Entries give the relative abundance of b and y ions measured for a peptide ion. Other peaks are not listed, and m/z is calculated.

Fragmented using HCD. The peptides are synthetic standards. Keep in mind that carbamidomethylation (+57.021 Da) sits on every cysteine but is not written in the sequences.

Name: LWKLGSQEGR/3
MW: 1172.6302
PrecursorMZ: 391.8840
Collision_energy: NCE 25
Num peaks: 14
175.119 30 y1
232.140 120 y2
288.640 10 y5^2
300.171 80 b2
361.183 140 y3
373.693 10 y7^2
428.266 110 b3
437.741 999 y8^2
489.242 60 y4
530.780 989 y9^2
576.274 50 y5
633.295 440 y6
746.379 759 y7
874.474 30 y8

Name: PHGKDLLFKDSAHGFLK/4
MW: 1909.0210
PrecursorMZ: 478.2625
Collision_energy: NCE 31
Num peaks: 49
147.113 769 y1
201.120 230 y5^3
204.136 50 y3^2
235.119 999 b2
260.197 300 y2
268.135 90 b5^2
292.140 40 b3
301.176 360 y5^2
324.677 190 b6^2
334.850 10 y9^3
336.695 50 y6^2
380.211 220 y7^2
381.219 190 b7^2
383.873 200 y10^3
384.545 60 b10^3
407.265 90 y3
421.568 140 y11^3
437.725 200 y8^2
454.753 270 b8^2
459.263 390 y12^3
464.287 669 y4
482.921 140 b13^3
497.605 20 y13^3
501.772 689 y9^2
501.928 380 b14^3
518.801 50 b9^2
535.262 190 b5
540.303 60 y14^3
550.951 200 b15^3
559.310 579 y15^3
575.306 879 y10^2
576.314 270 b10^2
588.646 80 b16^3
601.346 250 y5
604.997 579 y16^3
631.848 230 y11^2
648.346 170 b6
655.349 60 b12^2
672.383 70 y6
688.390 90 y12^2
745.904 170 y13^2
752.389 50 b14^2
759.415 150 y7
761.430 90 b7
838.462 40 y15^2
874.442 440 y8
908.499 30 b8
1002.537 100 y9
1149.605 30 y10

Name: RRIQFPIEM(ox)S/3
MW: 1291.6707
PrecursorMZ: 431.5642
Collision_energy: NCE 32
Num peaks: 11
106.050 110 y1
253.085 50 y2
277.680 90 b4^2
351.214 509 b5^2
399.740 470 b6^2
426.294 20 b3
456.282 639 b7^2
520.804 999 b8^2
594.321 30 b9^2
701.421 30 b5
798.473 20 b6

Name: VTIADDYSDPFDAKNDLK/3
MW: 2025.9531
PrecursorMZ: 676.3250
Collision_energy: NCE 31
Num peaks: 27
147.113 220 y1
201.123 729 b2
260.197 539 y2
314.207 100 b3
375.224 60 y3
385.245 30 b4
475.751 20 y8^2
489.267 140 y4
524.277 519 y9^2
581.791 90 y10^2
615.298 20 b6
617.362 120 y5
625.307 130 y11^2
688.399 260 y6
706.838 200 y12^2
764.352 180 y13^2
803.426 210 y7
821.865 330 y14^2
857.384 569 y15^2
913.926 220 y16^2
950.494 80 y8
964.450 50 y17^2
1047.547 999 y9
1162.574 170 y10
1249.606 240 y11
1412.669 40 y12
1642.723 20 y14

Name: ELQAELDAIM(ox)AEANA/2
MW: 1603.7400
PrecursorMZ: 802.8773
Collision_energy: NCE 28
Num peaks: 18
204.098 999 y2
243.134 134 b2
275.135 487 y3
371.193 634 b3
404.178 110 y4
442.230 475 b4
475.215 158 y5
571.272 439 b5
622.250 353 y6
684.356 463 b6
735.334 110 y7
799.383 292 b7
870.420 670 b8
983.504 439 b9
1130.540 256 b10
1201.577 195 b11
1234.562 597 y12
1362.621 134 y13

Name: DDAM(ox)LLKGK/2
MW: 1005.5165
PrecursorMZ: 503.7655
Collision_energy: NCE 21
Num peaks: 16
147.113 60 y1
204.134 310 y2
231.061 170 b2
302.098 150 b3
332.229 220 y3
353.220 20 y6^2
388.739 999 y7^2
445.313 230 y4
446.252 500 y8^2
449.134 230 b4
558.397 230 y5
562.218 220 b5
675.302 220 b6
705.433 170 y6
776.470 140 y7
860.418 20 b8

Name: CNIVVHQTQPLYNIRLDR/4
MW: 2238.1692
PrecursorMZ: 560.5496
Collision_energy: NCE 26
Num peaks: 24
175.119 70 y1
275.081 290 b2
362.184 40 b6^2
387.224 90 y9^3
388.165 140 b3
426.213 50 b7^2
475.264 30 y7^2
476.737 50 b8^2
487.233 50 b4
540.766 50 b9^2
551.966 300 y13^3
580.333 999 y9^2
584.988 350 y14^3
586.302 20 b5
618.011 529 y15^3
644.362 160 y10^2
650.684 20 b16^3
655.706 649 y16^3
693.720 200 y17^3
694.886 280 y11^2
723.361 40 b6
758.915 220 y12^2
827.445 70 y13^2
876.979 30 y14^2

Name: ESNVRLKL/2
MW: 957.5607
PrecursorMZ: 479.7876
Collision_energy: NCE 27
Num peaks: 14
132.102 609 y1
217.082 260 b2
260.197 410 y2
371.750 300 y6^2
373.281 160 y3
414.240 999 b7^2
415.266 789 y7^2
529.382 579 y4
586.294 270 b5
628.450 240 y5
699.378 529 b6
742.493 819 y6
827.473 519 b7
829.525 270 y7